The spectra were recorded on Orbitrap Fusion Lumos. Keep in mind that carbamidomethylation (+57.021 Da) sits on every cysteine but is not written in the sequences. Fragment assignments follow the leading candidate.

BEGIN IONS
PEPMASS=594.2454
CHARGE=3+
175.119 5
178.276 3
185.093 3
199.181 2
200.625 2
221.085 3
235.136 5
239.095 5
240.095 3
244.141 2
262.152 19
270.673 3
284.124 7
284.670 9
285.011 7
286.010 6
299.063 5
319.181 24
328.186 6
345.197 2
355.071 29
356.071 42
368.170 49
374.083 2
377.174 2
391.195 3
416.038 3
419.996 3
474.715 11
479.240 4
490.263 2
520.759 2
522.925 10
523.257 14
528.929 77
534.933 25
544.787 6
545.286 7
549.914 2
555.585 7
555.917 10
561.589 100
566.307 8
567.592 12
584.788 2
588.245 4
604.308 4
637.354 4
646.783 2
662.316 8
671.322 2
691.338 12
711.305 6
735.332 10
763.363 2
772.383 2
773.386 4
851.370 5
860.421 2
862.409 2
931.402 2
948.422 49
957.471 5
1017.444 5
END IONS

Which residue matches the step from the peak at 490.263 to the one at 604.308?
Gap 114.045: asparagine (N), residue mass 114.043.

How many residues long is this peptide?
Length: 14 residues.

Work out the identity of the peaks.
175.119 y1, 262.152 y2, 391.195 y3, 490.263 y4, 604.308 y5, 691.338 y6, 851.370 y7, 948.422 y8, 474.715 y8(2+), 244.141 b2, 200.625 b3(2+), 284.124 b4(2+), 931.402 y8-NH3, 1017.444 y9-H3PO4, 235.136 b4-H3PO4(2+), 284.670 b5-H3PO4(2+), 735.332 b6-H3PO4, 368.170 b6-H3PO4(2+), 646.783 b11-H3PO4(2+), 711.305 b12-H3PO4(2+), 561.589 p-H3PO4(3+), 588.245 p-H2O(3+)

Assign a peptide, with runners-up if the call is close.
RSRS(ph)VS(ph)PCSNVESR
Confidence in the match: fairly high
Not ruled out: RS(ph)RSVS(ph)PCSNVESR (very low)